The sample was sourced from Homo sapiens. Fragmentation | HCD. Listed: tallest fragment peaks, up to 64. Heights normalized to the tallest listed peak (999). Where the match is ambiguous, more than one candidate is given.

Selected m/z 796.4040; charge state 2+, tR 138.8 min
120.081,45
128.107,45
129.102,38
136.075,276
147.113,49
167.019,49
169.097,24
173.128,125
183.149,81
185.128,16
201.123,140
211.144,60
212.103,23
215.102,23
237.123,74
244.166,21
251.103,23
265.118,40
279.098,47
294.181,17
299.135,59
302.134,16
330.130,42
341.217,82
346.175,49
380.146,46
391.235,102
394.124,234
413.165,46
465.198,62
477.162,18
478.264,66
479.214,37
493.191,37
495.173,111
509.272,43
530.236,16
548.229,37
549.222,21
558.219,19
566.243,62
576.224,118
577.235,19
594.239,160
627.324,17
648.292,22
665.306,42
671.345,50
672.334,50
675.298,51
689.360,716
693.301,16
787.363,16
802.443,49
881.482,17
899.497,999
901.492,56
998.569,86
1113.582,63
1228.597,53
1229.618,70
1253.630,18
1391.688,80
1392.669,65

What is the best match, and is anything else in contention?
VTYDDVPIPNSPFK 99%

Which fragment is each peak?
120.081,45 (F immonium)
128.107,45 (?)
129.102,38 (y1-H2O)
136.075,276 (Y immonium)
147.113,49 (y1)
167.019,49 (?)
169.097,24 (?)
173.128,125 (a2)
183.149,81 (internal PI-CO)
185.128,16 (?)
201.123,140 (b2)
211.144,60 (internal PI)
212.103,23 (internal PN)
215.102,23 (internal DV)
237.123,74 (internal TY-CO)
244.166,21 (?)
251.103,23 (internal YD-CO)
265.118,40 (internal TY)
279.098,47 (internal YD)
294.181,17 (y2)
299.135,59 (internal PNS)
302.134,16 (?)
330.130,42 (internal DDV)
341.217,82 (?)
346.175,49 (b3-H2O)
380.146,46 (internal TYD)
391.235,102 (y3)
394.124,234 (internal YDD)
413.165,46 (?)
465.198,62 (?)
477.162,18 (?)
478.264,66 (y4)
479.214,37 (b4)
493.191,37 (internal YDDV)
495.173,111 (internal TYDD)
509.272,43 (internal PIPNS)
530.236,16 (?)
548.229,37 (?)
549.222,21 (?)
558.219,19 (?)
566.243,62 (a5)
576.224,118 (b5-H2O)
577.235,19 (?)
594.239,160 (b5)
627.324,17 (?)
648.292,22 (?)
665.306,42 (?)
671.345,50 (y6-H2O)
672.334,50 (y6-NH3)
675.298,51 (b6-H2O)
689.360,716 (y6)
693.301,16 (b6)
787.363,16 (?)
802.443,49 (y7)
881.482,17 (y8-H2O)
899.497,999 (y8)
901.492,56 (?)
998.569,86 (y9)
1113.582,63 (y10)
1228.597,53 (y11)
1229.618,70 (?)
1253.630,18 (?)
1391.688,80 (y12)
1392.669,65 (?)

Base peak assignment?
m/z: 899.497 | Ion: y8 | Description: the last 8 residues (PIPNSPFK), charge 1+

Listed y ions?
y1, y2, y3, y4, y6, y7, y8, y9, y10, y11 and y12.

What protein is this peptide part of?
Filamin-B (FLNB, O75369), residues 1306 to 1319.

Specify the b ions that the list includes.
b2, b4, b5 and b6.